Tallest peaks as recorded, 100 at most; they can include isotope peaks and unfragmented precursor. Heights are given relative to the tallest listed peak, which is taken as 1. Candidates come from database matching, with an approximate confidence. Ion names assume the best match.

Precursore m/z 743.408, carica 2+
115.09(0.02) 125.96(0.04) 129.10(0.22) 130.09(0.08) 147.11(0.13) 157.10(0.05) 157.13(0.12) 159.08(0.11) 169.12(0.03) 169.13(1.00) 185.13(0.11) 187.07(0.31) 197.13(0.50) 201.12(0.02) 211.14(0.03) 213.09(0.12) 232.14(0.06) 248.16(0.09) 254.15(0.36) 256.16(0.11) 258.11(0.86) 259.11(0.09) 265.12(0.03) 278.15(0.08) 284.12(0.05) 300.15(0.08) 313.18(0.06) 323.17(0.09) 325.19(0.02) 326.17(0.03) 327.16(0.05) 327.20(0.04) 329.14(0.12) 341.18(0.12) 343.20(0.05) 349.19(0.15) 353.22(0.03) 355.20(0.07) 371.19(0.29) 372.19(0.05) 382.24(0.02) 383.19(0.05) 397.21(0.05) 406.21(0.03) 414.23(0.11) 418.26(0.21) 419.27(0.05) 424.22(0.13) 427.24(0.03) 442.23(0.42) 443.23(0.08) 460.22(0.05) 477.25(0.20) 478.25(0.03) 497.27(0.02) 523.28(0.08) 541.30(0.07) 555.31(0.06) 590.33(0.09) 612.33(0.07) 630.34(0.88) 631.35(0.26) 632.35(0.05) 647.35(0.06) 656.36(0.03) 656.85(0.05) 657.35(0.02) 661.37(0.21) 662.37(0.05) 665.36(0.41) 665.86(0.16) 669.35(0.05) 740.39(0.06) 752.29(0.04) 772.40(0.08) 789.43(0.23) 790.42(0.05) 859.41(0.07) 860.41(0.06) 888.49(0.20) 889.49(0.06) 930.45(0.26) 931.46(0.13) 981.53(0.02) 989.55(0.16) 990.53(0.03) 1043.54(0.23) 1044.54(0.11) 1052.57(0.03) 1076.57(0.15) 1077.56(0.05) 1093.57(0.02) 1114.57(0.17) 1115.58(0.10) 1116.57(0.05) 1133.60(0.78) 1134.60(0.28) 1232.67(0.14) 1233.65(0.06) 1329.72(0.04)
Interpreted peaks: 147.11 y1 +K, 278.15 y2 +M, 349.19 y3 +A, 477.25 y4 +Q, 590.33 y5 +I, 661.37 y6 +A, 789.43 y7 +Q, 888.49 y8 +V, 989.55 y9 +T, 1076.57 y10 +S, 1133.60 y11 +G, 1232.67 y12 +V, 1329.72 y13 +P, 665.36 y13(2+), 157.10 b2 +GV, 254.15 b3 +P, 353.22 b4 +V, 497.27 b6 +GS, 130.09 y1-17, 460.22 y4-17, 772.40 y7-17, 656.36 y13-18(2+), 656.85 y13-17(2+), 129.10 a2, 313.18 internal QAI, 341.18 internal PVGS, 442.23 internal PVGST, 541.30 internal PVGSTV, 443.23 internal PVGST isotope, 478.25 y4 isotope, 657.35 y13-17(2+) isotope, 662.37 y6 isotope, 665.86 y13(2+) isotope, 889.49 y8 isotope, 1134.60 y11 isotope
Peptide call: GVPVGSTVQAIQAMK - very high
Molecular formula: C64H112N18O20S; Explained intensity: 39%; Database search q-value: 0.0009; Peptide ends: one end was not made by the enzyme

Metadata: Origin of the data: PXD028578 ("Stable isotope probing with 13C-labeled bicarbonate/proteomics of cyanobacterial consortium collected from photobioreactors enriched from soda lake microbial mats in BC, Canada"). The peptides come from proteins digested with trypsin. Acquired on Q Exactive with HCD.